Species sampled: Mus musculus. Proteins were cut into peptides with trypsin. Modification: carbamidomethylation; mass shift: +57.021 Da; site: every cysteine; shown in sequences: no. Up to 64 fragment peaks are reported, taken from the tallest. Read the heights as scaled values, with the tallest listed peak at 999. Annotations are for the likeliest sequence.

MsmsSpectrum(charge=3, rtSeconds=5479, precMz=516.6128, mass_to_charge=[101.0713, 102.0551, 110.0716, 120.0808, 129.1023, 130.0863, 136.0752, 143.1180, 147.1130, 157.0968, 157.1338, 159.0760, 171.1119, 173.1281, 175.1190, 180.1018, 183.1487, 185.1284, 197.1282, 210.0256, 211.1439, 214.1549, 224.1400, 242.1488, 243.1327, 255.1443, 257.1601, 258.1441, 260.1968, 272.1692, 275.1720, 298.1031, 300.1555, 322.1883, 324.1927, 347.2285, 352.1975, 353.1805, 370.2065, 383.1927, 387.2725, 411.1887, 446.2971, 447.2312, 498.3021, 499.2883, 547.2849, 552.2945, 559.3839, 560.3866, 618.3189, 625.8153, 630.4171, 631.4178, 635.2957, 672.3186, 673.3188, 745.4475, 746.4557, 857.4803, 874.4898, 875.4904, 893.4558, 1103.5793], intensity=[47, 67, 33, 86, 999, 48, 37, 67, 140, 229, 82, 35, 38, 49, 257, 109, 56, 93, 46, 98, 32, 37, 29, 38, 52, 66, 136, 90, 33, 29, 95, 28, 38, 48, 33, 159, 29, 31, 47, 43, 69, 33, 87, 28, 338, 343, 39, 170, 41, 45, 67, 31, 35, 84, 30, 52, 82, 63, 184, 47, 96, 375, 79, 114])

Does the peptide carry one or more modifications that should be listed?
Yes. To be listed: oxidation on M4.

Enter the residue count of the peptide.
Number of residues: 13.

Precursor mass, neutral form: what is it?
It comes to 1546.817 Da, via (m/z − 1.00728) × 3.

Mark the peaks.
y1 = 175.1190, y4 = 547.2849, y5 = 618.3189, y7 = 893.4558, y7++ = 447.2312, y9 = 1103.5793, y9++ = 552.2945, y10++ = 625.8153, b2 = 185.1284, a2 = 157.1338, Q immonium = 101.0713, E immonium = 102.0551, F immonium = 120.0808

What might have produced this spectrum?
IALM(ox)PLFQAEKDR
Estimated probability: 99%